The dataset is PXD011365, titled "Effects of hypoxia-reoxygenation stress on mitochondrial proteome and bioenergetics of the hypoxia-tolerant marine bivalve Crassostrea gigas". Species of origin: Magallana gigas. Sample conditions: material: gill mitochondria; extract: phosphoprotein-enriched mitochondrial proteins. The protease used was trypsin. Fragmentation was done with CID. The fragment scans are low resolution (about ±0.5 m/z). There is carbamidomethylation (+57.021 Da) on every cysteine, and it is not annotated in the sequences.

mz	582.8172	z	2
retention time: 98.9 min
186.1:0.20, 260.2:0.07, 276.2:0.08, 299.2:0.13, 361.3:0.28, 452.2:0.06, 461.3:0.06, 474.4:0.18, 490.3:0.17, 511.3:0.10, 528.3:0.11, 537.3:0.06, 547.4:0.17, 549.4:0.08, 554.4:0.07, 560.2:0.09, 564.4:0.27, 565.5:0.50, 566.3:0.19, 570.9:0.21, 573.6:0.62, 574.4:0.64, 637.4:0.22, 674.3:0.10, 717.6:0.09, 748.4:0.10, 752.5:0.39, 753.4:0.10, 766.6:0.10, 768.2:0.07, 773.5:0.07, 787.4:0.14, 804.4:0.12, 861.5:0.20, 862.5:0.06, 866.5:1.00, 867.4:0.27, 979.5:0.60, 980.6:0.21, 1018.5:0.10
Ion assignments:
y2	260.2
y3	361.3
y4	474.4
y5	637.4
y6	752.5
y7	866.5
y8	979.5
y8^2	490.3
y9^2	547.4
b2	186.1
b3	299.2
b5	528.3
b7	804.4
b9	1018.5
b5-17	511.3
b6-17	674.3
b7-17	787.4
p-18^2	573.6
y6 M+1	753.4
y7 M+1	867.4
y8 M+1	980.6
Possible peptides:
- ANINDYLTLK (secure, 99%)
PTMs: none
Molecular formula: C52H85N13O17
Order not fixed by the main ion series: none